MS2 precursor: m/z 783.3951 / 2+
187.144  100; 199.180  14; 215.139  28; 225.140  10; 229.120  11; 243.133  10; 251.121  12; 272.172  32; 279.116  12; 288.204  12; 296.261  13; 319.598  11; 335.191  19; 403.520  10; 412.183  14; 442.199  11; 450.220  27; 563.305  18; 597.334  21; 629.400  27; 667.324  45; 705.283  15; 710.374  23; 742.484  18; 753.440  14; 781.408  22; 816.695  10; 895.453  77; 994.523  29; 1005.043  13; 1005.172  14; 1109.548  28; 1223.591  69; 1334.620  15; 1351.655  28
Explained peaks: y3 (335.19); y4 (450.22); y5 (563.31); y6 (710.37); y7 (781.41); y8 (895.45); y9 (994.52); y10 (1109.55); y11 (1223.59); y12 (1351.66); b2 (215.14); y12-NH3 (1334.62); y12-H2O++ (667.32); a2 (187.14); ID internal (229.12)
Sequence: TIQNDVNAFIDSTK
Reliability: very high
Precursor error: +1.5 ppm | Cleavages seen: 10 of 13 | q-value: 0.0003 | Source protein: DNA-directed RNA polymerase I subunit RPA190 (RPA190, P10964) | Species: Saccharomyces cerevisiae | Specificity: one end was not made by the enzyme | Stretches of unproven order: T1-I2, S12-K14

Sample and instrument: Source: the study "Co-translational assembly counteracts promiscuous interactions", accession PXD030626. The sample under study is from Saccharomyces cerevisiae. The sample: material: affinity pull-down eluate. The peptides result from digestion with trypsin. Instrument: Orbitrap Fusion Lumos. Fragments with a clear isotope pattern were recalculated as singly charged ions.